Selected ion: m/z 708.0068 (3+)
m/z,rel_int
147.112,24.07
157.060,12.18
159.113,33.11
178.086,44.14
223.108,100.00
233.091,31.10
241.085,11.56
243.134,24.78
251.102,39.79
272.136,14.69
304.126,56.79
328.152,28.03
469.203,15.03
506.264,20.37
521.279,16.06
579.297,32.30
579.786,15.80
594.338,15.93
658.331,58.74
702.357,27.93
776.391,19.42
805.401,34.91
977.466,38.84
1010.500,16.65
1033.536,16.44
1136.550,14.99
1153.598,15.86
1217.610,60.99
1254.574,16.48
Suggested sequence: YSSSFFSVNANLFHM[Oxidation]NLK
Posterior probability: 0.90
Next best: -
Modifications: oxidation on M15 | Calculated monoisotopic mass: 2120.9990 Da | Precursor error: -0.2 ppm | Bond coverage: 7 of 17 | Stretches of unproven order: Y1-S2, S3-F6, S7-V8, N9-L12, M15-L17
Labelled peaks: 147.112 (y1) | 223.108 (a2) | 233.091 (b2-H2O) | 251.102 (b2) | 469.203 (int SSFF) | 521.279 (y4) | 594.338 (y5-CH4SO) | 658.331 (y5) | 702.357 (y12(2+)) | 805.401 (y6) | 1217.610 (y10)

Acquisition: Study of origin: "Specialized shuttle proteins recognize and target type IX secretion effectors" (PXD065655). In terms of species, the sample is from Flavobacterium johnsoniae. Proteins were proteolysed with trypsin. Acquired on Q Exactive Plus. Where isotope peaks gave a fragment's charge, it was converted to its singly charged m/z.